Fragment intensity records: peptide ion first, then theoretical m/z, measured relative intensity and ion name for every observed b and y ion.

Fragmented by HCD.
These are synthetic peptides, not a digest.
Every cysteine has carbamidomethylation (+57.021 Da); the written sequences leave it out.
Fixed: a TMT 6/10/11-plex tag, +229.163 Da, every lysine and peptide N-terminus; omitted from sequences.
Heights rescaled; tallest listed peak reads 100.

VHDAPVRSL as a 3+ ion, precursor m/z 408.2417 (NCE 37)
110.071 ... 51 imm(H)
219.134 ... 1 y2
233.652 ... 100 b2 2+
286.182 ... 12 y5 2+
291.166 ... 77 b3 2+
326.684 ... 6 b4 2+
329.239 ... 54 b1
375.235 ... 6 y3
466.298 ... 13 b2
474.303 ... 12 y4
571.356 ... 30 y5
581.324 ... 10 b3
642.393 ... 8 y6
652.362 ... 2 b4
757.420 ... 2 y7

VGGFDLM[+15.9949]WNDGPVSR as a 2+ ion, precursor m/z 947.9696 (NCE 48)
175.119 ... 36 y1
262.151 ... 8 y2
329.239 ... 23 b1
361.219 ... 1 y3
386.260 ... 12 b2
443.282 ... 14 b3
458.272 ... 7 y4
515.294 ... 100 y5
590.350 ... 7 b4
630.321 ... 2 y6
705.377 ... 53 b5
744.363 ... 2 y7
818.461 ... 10 b6
930.443 ... 2 y8

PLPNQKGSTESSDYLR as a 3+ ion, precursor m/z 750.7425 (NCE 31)
175.119 ... 27 y1
288.203 ... 1 y2
440.307 ... 30 b2
451.266 ... 55 y3
568.863 ... 17 b6 2+
597.374 ... 4 b7 2+
640.890 ... 5 b8 2+
651.403 ... 3 b4
653.325 ... 1 y5
691.414 ... 6 b9 2+
736.383 ... 13 y11 2+
740.357 ... 10 y6
755.935 ... 15 b10 2+
779.461 ... 2 b5
799.451 ... 4 b11 2+
800.412 ... 5 y12 2+
842.967 ... 3 b12 2+
857.434 ... 2 y13 2+
869.400 ... 2 y7
900.481 ... 100 b13 2+
905.960 ... 69 y14 2+
962.502 ... 8 y15 2+
982.012 ... 24 b14 2+
1038.554 ... 26 b15 2+
1057.480 ... 3 y9
1114.501 ... 11 y10

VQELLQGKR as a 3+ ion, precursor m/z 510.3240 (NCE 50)
175.119 ... 45 y1
295.203 ... 1 y3 2+
329.239 ... 51 b1
457.297 ... 70 b2
472.316 ... 4 y6 2+
586.340 ... 100 b3
589.398 ... 6 y3
699.424 ... 26 b4
717.457 ... 5 y4
812.508 ... 6 b5
830.541 ... 5 y5
940.567 ... 2 b6
943.625 ... 5 y6
1072.668 ... 4 y7

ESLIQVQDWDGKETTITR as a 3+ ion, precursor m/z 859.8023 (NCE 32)
175.119 ... 16 y1
276.167 ... 3 y2
359.213 ... 17 b1
389.251 ... 2 y3
446.245 ... 8 b2
490.298 ... 3 y4
539.327 ... 2 y7 2+
559.329 ... 23 b3
567.838 ... 100 y8 2+
591.346 ... 8 y5
625.351 ... 6 y9 2+
672.413 ... 26 b4
718.391 ... 80 y10 2+
720.389 ... 5 y6
775.904 ... 6 y11 2+
800.472 ... 27 b5
839.934 ... 5 y12 2+
889.468 ... 8 y13 2+
899.540 ... 14 b6
929.509 ... 4 b12 2+
953.497 ... 9 y14 2+
994.030 ... 7 b13 2+
1010.039 ... 9 y15 2+
1027.599 ... 6 b7
1044.554 ... 4 b14 2+
1066.581 ... 5 y16 2+
1095.078 ... 4 b15 2+
1110.097 ... 13 y17 2+
1134.668 ... 10 y8
1142.625 ... 38 b8
1151.620 ... 4 b16 2+
1202.144 ... 13 b17 2+
1249.695 ... 4 y9
1435.774 ... 4 y10
1443.732 ... 20 b10
1550.801 ... 3 y11
1678.860 ... 2 y12

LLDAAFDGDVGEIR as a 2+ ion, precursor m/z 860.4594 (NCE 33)
175.119 ... 25 y1
288.203 ... 42 y2
343.254 ... 48 b1
456.338 ... 23 b2
571.365 ... 77 b3
573.336 ... 100 y5
642.402 ... 22 b4
713.440 ... 26 b5
745.384 ... 75 y7
975.535 ... 39 b7
1007.479 ... 14 y9
1147.583 ... 53 b9
1149.553 ... 51 y11
1264.580 ... 23 y12
1377.664 ... 28 y13
1432.716 ... 15 b12